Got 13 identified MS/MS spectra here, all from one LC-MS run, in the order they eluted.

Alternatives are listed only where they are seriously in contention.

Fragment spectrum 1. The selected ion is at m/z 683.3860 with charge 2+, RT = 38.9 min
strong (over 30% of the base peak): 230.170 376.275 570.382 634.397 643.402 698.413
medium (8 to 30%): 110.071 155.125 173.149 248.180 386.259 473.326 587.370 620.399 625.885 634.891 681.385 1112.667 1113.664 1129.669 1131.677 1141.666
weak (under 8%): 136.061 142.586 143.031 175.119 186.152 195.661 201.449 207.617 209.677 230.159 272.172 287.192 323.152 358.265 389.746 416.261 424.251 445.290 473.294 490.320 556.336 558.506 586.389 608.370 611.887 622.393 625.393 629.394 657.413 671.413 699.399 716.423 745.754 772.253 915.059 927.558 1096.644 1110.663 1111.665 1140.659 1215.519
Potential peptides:
1. (+229.16)-GVSRS(+79.97)PPK(+229.16)	98%
Protein: Smad nuclear-interacting protein 1 (SNIP1, Q8TAD8)
Residues the ladder does not order: none
Identified fragments:
- 230.170: whole tag
- 287.192: b1
- 358.265: a2
- 376.275: y1
- 386.259: b2
- 473.294: b3
- 473.326: y2
- 570.382: y3
- 629.394: b4
- 634.397: prec-H3PO4++
- 698.413: b5-H3PO4

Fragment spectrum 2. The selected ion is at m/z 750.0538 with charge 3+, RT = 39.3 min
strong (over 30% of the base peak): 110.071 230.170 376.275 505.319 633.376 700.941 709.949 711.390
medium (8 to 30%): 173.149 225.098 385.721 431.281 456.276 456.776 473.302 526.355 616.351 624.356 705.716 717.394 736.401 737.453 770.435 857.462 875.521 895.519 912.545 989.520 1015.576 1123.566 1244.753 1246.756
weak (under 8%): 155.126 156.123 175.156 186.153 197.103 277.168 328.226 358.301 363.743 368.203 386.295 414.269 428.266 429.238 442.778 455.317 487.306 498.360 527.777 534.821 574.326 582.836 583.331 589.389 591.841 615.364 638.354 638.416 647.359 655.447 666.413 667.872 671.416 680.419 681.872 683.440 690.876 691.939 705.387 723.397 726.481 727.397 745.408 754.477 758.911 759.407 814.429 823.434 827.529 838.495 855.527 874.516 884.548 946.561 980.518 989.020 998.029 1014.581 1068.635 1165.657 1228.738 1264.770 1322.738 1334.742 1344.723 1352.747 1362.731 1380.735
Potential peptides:
1. (+229.16)-SRPLATGPSS(+79.97)QSHQEK(+229.16)	85%
2. (+229.16)-SRPLATGPS(+79.97)SQSHQEK(+229.16)	10%
Protein: BRCA1-A complex subunit RAP80 (UIMC1, Q96RL1)
Residues the ladder does not order: S1-R2, P3-L4, P8-Q11
Identified fragments, taking the likeliest candidate:
- 110.071: immonium H
- 230.170: whole tag
- 277.168: b3-NH3++
- 376.275: y1
- 385.721: y4++
- 428.266: b6++
- 429.238: y5++
- 456.276: b2-NH3
- 456.776: b7++
- 473.302: b2
- 487.306: y2-H2O
- 505.319: y2
- 527.777: y7-H3PO4++
- 583.331: b10-H3PO4++
- 615.364: y3-H2O
- 616.351: y3-NH3
- 633.376: y3
- 647.359: b11-H3PO4++
- 655.447: a4
- 666.413: b4-NH3
- 683.440: b4
- 690.876: b12-H3PO4++
- 717.394: prec-H3PO4+++
- 726.481: a5
- 737.453: b5-NH3
- 754.477: b5
- 759.407: b13-H3PO4++
- 770.435: y4
- 823.434: b14-H3PO4++
- 827.529: a6
- 838.495: b6-NH3
- 855.527: b6
- 857.462: y5
- 884.548: a7
- 895.519: b7-NH3
- 912.545: b7
- 1165.657: b10-H3PO4
- 1380.735: b12-H3PO4

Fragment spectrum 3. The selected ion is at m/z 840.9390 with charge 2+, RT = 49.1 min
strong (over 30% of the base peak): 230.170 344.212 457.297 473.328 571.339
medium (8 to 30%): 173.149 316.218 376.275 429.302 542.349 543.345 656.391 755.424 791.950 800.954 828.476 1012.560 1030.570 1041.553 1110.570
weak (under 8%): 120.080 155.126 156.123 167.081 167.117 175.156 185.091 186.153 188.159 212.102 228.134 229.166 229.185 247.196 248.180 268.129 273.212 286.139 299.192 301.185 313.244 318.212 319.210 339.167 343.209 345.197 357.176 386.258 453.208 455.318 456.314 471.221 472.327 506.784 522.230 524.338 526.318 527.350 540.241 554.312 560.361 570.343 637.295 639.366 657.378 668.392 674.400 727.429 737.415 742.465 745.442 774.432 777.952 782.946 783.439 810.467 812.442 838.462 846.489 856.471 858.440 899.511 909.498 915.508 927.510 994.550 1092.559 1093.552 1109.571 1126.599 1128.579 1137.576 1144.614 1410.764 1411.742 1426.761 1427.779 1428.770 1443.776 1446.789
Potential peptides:
1. (+229.16)-NINPSTANS(+79.97)PK(+229.16)	98%
Protein: Transcriptional coactivator YAP1 (YAP1, P46937)
Residues the ladder does not order: none
Identified fragments:
- 167.081: int PS-H2O
- 185.091: int PS
- 212.102: int NP
- 228.134: int IN
- 230.170: whole tag
- 268.129: int PST-H2O
- 286.139: int PST
- 316.218: a1
- 344.212: b1
- 357.176: int PSTA
- 376.275: y1
- 429.302: a2
- 455.318: y2-H2O
- 457.297: b2
- 471.221: int PSTAN
- 473.328: y2
- 506.784: y8-H3PO4++
- 542.349: y3-H3PO4
- 543.345: a3
- 554.312: b3-NH3
- 571.339: b3
- 656.391: y4-H3PO4
- 668.392: b4
- 727.429: y5-H3PO4
- 737.415: b5-H2O
- 755.424: b5
- 791.950: prec-H3PO4++
- 828.476: y6-H3PO4
- 838.462: b6-H2O
- 856.471: b6
- 899.511: a7
- 909.498: b7-H2O
- 915.508: y7-H3PO4
- 927.510: b7
- 1012.560: y8-H3PO4
- 1041.553: b8
- 1110.570: b9-H3PO4
- 1126.599: y9-H3PO4

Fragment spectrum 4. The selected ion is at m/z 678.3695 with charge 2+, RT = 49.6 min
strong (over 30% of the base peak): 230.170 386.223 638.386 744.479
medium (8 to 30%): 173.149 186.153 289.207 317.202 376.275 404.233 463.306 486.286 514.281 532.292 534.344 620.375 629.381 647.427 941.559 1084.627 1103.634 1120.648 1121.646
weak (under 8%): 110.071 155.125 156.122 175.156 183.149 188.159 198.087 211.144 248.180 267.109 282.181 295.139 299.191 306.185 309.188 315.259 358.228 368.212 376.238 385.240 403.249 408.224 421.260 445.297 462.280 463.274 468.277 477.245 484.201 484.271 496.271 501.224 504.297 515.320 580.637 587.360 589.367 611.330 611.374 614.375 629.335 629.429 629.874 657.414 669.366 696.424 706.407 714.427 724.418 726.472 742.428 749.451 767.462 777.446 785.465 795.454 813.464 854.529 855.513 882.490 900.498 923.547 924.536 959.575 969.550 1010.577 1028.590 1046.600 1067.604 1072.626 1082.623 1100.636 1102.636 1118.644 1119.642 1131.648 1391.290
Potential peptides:
1. (+229.16)-SS(+79.97)QPLASK(+229.16)	95%
Protein: High mobility group protein HMG-I/HMG-Y (HMGA1, P17096)
Residues the ladder does not order: none
Identified fragments:
- 230.170: whole tag
- 282.181: int PLA
- 289.207: a1
- 317.202: b1
- 376.275: y1
- 386.223: b2-H3PO4
- 445.297: y2-H2O
- 463.306: y2
- 484.201: b2
- 514.281: b3-H3PO4
- 534.344: y3
- 611.330: b4-H3PO4
- 629.381: prec-H3PO4++
- 647.427: y4
- 669.366: prec-H2O++
- 724.418: b5-H3PO4
- 726.472: y5-H2O
- 744.479: y5
- 795.454: b6-H3PO4
- 854.529: y6-H2O
- 855.513: y6-NH3
- 882.490: b7-H3PO4
- 941.559: y7-H3PO4

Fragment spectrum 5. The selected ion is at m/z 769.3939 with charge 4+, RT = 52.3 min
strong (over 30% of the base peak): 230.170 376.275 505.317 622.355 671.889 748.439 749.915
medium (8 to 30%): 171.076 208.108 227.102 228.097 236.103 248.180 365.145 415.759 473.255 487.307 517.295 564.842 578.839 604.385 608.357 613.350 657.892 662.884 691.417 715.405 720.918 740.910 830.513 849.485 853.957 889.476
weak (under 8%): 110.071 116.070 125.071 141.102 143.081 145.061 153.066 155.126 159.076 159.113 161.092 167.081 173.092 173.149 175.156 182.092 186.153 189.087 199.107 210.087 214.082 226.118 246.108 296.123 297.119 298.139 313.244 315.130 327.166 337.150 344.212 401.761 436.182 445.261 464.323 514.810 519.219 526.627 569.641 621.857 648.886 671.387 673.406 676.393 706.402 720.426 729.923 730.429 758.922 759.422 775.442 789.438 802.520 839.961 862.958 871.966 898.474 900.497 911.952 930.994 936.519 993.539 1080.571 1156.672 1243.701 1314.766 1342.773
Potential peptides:
1. (+229.16)-NEK(+229.16)PTQSVSS(+79.97)PEATSGSTGSVEK(+229.16)	85%
2. (+229.16)-NEK(+229.16)PTQSVS(+79.97)SPEATSGSTGSVEK(+229.16)	15%
Protein: Histone-lysine N-methyltransferase NSD3 (NSD3, Q9BZ95)
Residues the ladder does not order: P4-T5, S10-E12, A13-T14
Identified fragments, taking the likeliest candidate:
- 145.061: int SG
- 159.076: int TG
- 161.092: int TS-CO
- 171.076: int TS-H2O
- 173.092: int AT
- 189.087: int TS
- 199.107: int PT
- 227.102: int PE
- 228.097: int TSG-H2O
- 230.170: whole tag
- 246.108: int TSG
- 298.139: int PEA
- 327.166: int PTQ
- 344.212: b1
- 376.275: y1
- 415.759: b3++
- 445.261: a2
- 473.255: b2
- 487.307: y2-H2O
- 505.317: y2
- 514.810: b5++
- 578.839: b6++
- 604.385: y3
- 613.350: b7-H2O++
- 622.355: b7++
- 662.884: b8-H2O++
- 671.889: b8++
- 673.406: y4-H2O
- 691.417: y4
- 706.402: b9-H2O++
- 715.405: b9++
- 730.429: y5-H2O
- 748.439: y5
- 749.915: b10-H3PO4++
- 802.520: a3
- 830.513: b3
- 849.485: y6
- 862.958: b12-H3PO4++
- 898.474: b13-H3PO4++
- 911.952: b12++
- 936.519: y7
- 993.539: y8
- 1080.571: y9
- 1156.672: b6
- 1243.701: b7
- 1342.773: b8

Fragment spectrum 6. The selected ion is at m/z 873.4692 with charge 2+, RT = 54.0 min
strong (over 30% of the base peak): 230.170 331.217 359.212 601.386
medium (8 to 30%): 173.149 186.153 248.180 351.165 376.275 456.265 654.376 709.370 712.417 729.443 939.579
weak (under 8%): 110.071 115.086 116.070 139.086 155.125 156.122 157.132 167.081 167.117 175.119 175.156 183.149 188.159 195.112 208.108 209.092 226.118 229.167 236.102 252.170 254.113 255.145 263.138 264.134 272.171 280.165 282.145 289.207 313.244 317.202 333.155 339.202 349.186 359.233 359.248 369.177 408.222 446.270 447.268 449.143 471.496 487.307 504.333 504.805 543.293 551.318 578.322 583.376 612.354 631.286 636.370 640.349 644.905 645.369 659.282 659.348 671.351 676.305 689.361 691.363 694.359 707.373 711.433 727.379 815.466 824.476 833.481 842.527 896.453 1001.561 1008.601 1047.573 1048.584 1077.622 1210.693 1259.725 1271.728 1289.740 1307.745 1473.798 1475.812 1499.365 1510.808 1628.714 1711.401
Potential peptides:
1. (+229.16)-EPPSS(+79.97)PLQPQK(+229.16)	99%
Protein: La-related protein 4B (LARP4B, Q92615)
Residues the ladder does not order: P3-S4
Identified fragments:
- 167.117: int PP-CO
- 195.112: int PP
- 226.118: int QP
- 230.170: whole tag
- 264.134: int PPS-H2O
- 282.145: int PPS
- 331.217: a1
- 339.202: int PLQ
- 359.212: b1
- 359.248: y1-NH3
- 376.275: y1
- 449.143: int PPSS(+79.97)
- 456.265: b2
- 487.307: y2-NH3
- 504.333: y2
- 504.805: y7-H3PO4++
- 583.376: y3-H2O
- 601.386: y3
- 612.354: a4
- 640.349: b4
- 645.369: y10-H3PO4++
- 659.282: int PPSS(+79.97)PL
- 694.359: y10++
- 709.370: b5-H3PO4
- 711.433: y4-H2O
- 712.417: y4-NH3
- 729.443: y4
- 824.476: prec-H3PO4++
- 842.527: y5
- 939.579: y6
- 1008.601: y7-H3PO4
- 1047.573: b8-H3PO4
- 1048.584: b8-H3PO4 iso1
- 1289.740: y10-H3PO4

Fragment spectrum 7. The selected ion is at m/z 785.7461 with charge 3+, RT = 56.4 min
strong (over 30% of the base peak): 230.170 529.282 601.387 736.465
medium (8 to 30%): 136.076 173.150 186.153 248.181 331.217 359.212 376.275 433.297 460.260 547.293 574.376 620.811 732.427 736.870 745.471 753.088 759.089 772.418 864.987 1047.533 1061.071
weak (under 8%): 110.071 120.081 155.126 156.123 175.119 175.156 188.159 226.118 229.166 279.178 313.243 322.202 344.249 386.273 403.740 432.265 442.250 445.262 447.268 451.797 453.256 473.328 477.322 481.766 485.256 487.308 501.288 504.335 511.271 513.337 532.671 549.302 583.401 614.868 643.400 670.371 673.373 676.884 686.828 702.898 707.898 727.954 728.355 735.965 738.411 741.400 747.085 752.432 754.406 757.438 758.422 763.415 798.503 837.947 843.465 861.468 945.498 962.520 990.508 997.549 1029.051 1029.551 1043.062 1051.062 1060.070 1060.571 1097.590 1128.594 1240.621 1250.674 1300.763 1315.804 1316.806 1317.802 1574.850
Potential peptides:
1. (+229.16)-ETS(+79.97)PQVK(+229.16)GEEMPAGK(+229.16)	99%
Protein: RNA exonuclease 4 (REXO4, Q9GZR2)
Residues the ladder does not order: P4-Q5
Identified fragments:
- 226.118: int PAG
- 230.170: whole tag
- 331.217: a1
- 359.212: b1
- 376.275: y1
- 432.265: a2
- 433.297: y2
- 442.250: b2-H2O
- 460.260: b2
- 487.308: y3-NH3
- 504.335: y3
- 529.282: b3-H3PO4
- 601.387: y4
- 643.400: int VK(+229.16)GE
- 673.373: int K(+229.16)GEE
- 702.898: y9++
- 732.427: y5
- 752.432: y10++
- 753.088: prec-H3PO4+++
- 763.415: b10-H3PO4++
- 843.465: y6-H2O
- 861.468: y6
- 864.987: y12++
- 990.508: y7
- 1047.533: y8

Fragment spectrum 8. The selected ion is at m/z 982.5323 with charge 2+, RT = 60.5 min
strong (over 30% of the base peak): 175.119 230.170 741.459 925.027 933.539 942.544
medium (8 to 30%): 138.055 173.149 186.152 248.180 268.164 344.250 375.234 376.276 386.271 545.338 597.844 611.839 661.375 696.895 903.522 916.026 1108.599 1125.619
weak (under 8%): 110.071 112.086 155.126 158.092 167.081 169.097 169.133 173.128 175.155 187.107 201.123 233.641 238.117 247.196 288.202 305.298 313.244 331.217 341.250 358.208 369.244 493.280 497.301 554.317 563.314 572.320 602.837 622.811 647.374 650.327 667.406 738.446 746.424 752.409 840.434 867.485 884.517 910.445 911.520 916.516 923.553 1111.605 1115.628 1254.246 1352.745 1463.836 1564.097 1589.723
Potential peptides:
1. (+229.16)-RQGLAETAS(+79.97)PVAVSLR	95%
Protein: Pericentriolar material 1 protein (PCM1, Q15154)
Residues the ladder does not order: Q2-E6, T7-S9, P10-V11, A12-V13
Identified fragments:
- 112.086: immonium R-NH3
- 158.092: y1-NH3
- 169.097: int VS-H2O
- 173.128: int SL-CO
- 175.119: y1
- 187.107: int VS
- 201.123: int SL
- 230.170: whole tag
- 268.164: int PVA
- 288.202: y2
- 358.208: y3-NH3
- 375.234: y3
- 386.271: b1
- 497.301: b2-NH3
- 545.338: y5
- 554.317: b3-NH3
- 563.314: b9-H3PO4++
- 611.839: b10-H3PO4++
- 661.375: b11-H3PO4++
- 667.406: b4-NH3
- 696.895: b12-H3PO4++
- 738.446: b5-NH3
- 741.459: y7
- 746.424: b13-H3PO4++
- 867.485: b6-NH3
- 884.517: b6
- 933.539: prec-H3PO4++
- 1111.605: y11-H3PO4
- 1125.619: b9-H3PO4
- 1352.745: y14-H3PO4

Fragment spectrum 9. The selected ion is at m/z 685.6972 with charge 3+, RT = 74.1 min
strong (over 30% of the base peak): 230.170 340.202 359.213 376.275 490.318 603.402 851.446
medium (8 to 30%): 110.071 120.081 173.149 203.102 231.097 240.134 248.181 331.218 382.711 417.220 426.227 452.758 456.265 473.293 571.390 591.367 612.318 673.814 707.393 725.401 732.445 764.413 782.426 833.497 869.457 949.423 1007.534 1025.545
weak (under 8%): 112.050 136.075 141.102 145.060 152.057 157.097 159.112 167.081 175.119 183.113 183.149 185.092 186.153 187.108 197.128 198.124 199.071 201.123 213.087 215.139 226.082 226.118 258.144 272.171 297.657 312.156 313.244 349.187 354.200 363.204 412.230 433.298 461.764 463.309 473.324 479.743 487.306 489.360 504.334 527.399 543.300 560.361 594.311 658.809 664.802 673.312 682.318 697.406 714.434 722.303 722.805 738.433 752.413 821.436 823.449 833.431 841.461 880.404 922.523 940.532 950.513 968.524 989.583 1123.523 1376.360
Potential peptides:
1. (+229.16)-EPSS(+79.97)LGSVGVTEINK(+229.16)	95%
Protein: Uncharacterized protein C1orf226 (C1orf226, A1L170)
Residues the ladder does not order: S4-G6, S7-V8
Identified fragments:
- 145.060: int GS
- 157.097: int VG
- 159.112: int SV-CO
- 167.081: int PS-H2O
- 183.113: int VT-H2O
- 185.092: int PS
- 187.108: int SV
- 201.123: int VT
- 203.102: int TE-CO
- 213.087: int TE-H2O
- 230.170: whole tag
- 231.097: int TE
- 240.134: int LGS-H2O
- 258.144: int LGS
- 331.218: a1
- 359.213: b1
- 376.275: y1
- 456.265: b2
- 473.293: y2-NH3
- 490.318: y2
- 543.300: b3
- 603.402: y3
- 612.318: b4-H3PO4
- 714.434: y4-H2O
- 725.401: b5-H3PO4
- 732.445: y4
- 782.426: b6-H3PO4
- 833.497: y5
- 869.457: b7-H3PO4
- 880.404: b6
- 949.423: b7-H2O
- 968.524: b8-H3PO4
- 989.583: y7
- 1025.545: b9-H3PO4
- 1123.523: b9

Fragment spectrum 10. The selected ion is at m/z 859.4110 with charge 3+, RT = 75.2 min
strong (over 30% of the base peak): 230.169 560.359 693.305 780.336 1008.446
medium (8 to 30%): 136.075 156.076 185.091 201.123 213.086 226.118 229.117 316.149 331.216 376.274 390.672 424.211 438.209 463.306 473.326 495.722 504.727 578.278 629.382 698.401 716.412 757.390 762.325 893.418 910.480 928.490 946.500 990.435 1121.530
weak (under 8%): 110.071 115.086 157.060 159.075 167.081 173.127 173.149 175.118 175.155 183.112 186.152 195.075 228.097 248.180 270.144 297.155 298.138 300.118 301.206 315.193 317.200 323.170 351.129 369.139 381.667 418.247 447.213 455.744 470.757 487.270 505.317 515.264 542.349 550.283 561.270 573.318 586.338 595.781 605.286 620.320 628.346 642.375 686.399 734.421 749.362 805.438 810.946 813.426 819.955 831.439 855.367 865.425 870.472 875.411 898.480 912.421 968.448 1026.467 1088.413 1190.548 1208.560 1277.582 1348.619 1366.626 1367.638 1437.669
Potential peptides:
1. (+229.16)-TSC(+57.02)DSLDLSSAALPDSS(+79.97)PSK(+229.16)	98%
Protein: Exophilin-5 (EXPH5, Q8NEV8)
Residues the ladder does not order: S10-A11, P14-S17
Identified fragments:
- 159.075: int SA
- 167.081: int PS-H2O
- 173.127: int SL-CO
- 183.112: int SL-H2O
- 185.091: int PS
- 201.123: int SL
- 213.086: int PD
- 229.117: int LD
- 230.169: whole tag
- 298.138: int DSL-H2O
- 300.118: int PDS
- 315.193: y4-H3PO4++
- 316.149: int DSL
- 331.216: b1
- 376.274: y1
- 418.247: b2
- 463.306: y2
- 504.727: y7-H2O++
- 542.349: y3-H2O
- 550.283: a3
- 560.359: y3
- 561.270: y8-H2O++
- 578.278: b3
- 629.382: y4-H3PO4
- 693.305: b4
- 716.412: y5-H3PO4
- 762.325: b5-H2O
- 780.336: b5
- 831.439: y6-H3PO4
- 865.425: a6
- 875.411: b6-H2O
- 893.418: b6
- 928.490: y7-H3PO4
- 990.435: b7-H2O
- 1008.446: b7
- 1026.467: y7
- 1121.530: b8
- 1190.548: b9-H2O
- 1208.560: b9
- 1277.582: b10-H2O
- 1348.619: b11-H2O
- 1366.626: b11
- 1367.638: b11 iso1
- 1437.669: b12

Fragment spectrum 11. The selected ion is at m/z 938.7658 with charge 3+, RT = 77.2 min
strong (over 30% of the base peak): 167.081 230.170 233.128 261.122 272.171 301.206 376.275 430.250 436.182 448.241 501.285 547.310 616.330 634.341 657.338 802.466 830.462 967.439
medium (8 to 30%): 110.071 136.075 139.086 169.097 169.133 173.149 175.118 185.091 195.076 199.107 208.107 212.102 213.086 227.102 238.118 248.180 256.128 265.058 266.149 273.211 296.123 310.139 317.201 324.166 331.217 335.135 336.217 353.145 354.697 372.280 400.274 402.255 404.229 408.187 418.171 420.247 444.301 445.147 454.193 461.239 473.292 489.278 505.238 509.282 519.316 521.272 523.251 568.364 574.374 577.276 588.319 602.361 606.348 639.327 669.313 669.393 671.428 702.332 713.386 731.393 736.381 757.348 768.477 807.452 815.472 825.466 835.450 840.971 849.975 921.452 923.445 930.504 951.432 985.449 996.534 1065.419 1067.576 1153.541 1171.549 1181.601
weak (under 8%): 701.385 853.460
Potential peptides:
1. (+229.16)-SMVSPVPS(+79.97)PTGTISVPNSC(+57.02)PAS(+79.97)PR	90%
Protein: Forkhead box protein K1 (FOXK1, P85037)
Residues the ladder does not order: P7-V15, P16-S22
Identified fragments:
- 175.118: y1
- 230.170: whole tag
- 238.118: int PTG-H2O
- 256.128: int PTG
- 272.171: y2
- 317.201: b1
- 420.247: a2
- 448.241: b2
- 509.282: y5-H3PO4
- 519.316: a3
- 547.310: b3
- 577.276: y11-H3PO4++
- 606.348: a4
- 616.330: b4-H2O
- 634.341: b4
- 669.313: y6-H3PO4
- 713.386: b5-H2O
- 731.393: b5
- 802.466: a6
- 830.462: b6
- 967.439: y9-H3PO4
- 996.534: b8-H3PO4
- 1065.419: y9
- 1153.541: y11-H3PO4

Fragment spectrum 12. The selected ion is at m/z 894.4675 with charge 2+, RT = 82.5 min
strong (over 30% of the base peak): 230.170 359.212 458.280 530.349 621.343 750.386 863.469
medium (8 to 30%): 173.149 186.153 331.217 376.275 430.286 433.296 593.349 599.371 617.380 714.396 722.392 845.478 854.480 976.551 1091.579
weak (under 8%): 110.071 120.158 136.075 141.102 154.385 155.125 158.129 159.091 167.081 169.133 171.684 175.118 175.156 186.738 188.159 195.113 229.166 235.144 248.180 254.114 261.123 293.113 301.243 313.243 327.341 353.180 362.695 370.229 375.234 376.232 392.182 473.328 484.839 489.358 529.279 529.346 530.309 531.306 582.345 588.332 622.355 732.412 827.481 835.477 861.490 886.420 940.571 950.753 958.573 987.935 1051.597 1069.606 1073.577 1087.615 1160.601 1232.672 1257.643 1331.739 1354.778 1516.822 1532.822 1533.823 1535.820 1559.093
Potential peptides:
1. (+229.16)-EVYELLDS(+79.97)PGK(+229.16)	99%
Protein: Bifunctional phosphoribosylaminoimidazole carboxylase/phosphoribosylaminoimidazole succinocarboxamide synthetase (PAICS, P22234)
Residues the ladder does not order: none
Identified fragments:
- 136.075: immonium Y
- 230.170: whole tag
- 293.113: int YE
- 331.217: a1
- 359.212: b1
- 376.275: y1
- 392.182: int VYE
- 430.286: a2
- 433.296: y2
- 458.280: b2
- 530.349: y3
- 593.349: a3
- 599.371: y4-H3PO4
- 621.343: b3
- 714.396: y5-H3PO4
- 722.392: a4
- 750.386: b4
- 827.481: y6-H3PO4
- 835.477: a5
- 845.478: prec-H3PO4++
- 863.469: b5
- 940.571: y7-H3PO4
- 976.551: b6
- 1069.606: y8-H3PO4
- 1073.577: b7-H2O
- 1091.579: b7
- 1160.601: b8-H3PO4
- 1232.672: y9-H3PO4
- 1257.643: b9-H3PO4
- 1331.739: y10-H3PO4

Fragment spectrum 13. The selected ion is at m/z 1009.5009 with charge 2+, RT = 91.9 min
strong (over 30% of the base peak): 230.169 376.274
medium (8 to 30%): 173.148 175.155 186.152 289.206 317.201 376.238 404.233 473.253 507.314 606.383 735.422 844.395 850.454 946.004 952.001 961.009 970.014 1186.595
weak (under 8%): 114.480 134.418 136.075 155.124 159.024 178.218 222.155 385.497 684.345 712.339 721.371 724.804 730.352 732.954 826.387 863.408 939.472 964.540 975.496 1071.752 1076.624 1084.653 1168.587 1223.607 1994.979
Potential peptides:
1. (+229.16)-SSS(+79.97)QENLLDEVMK(+229.16)	98%
Protein: Girdin (CCDC88A, Q3V6T2)
Residues the ladder does not order: S3-N6
Identified fragments:
- 230.169: whole tag
- 289.206: a1
- 317.201: b1
- 376.238: a2
- 376.274: y1
- 404.233: b2
- 473.253: b3-H3PO4
- 507.314: y2
- 606.383: y3
- 730.352: b5-H3PO4
- 735.422: y4
- 844.395: b6-H3PO4
- 850.454: y5
- 1076.624: y7

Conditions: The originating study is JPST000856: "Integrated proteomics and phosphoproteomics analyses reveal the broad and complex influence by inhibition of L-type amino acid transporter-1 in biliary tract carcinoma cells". Species: Homo sapiens. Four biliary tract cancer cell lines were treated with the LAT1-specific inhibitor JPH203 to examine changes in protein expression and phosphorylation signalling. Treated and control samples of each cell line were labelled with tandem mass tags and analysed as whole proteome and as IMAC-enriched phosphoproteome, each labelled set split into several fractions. Conditions of this sample: strain: HuCCT1; material: biliary tract cancer cells; extract: IMAC phosphopeptide enrichment. The protease used was trypsin. Instrument: Q Exactive.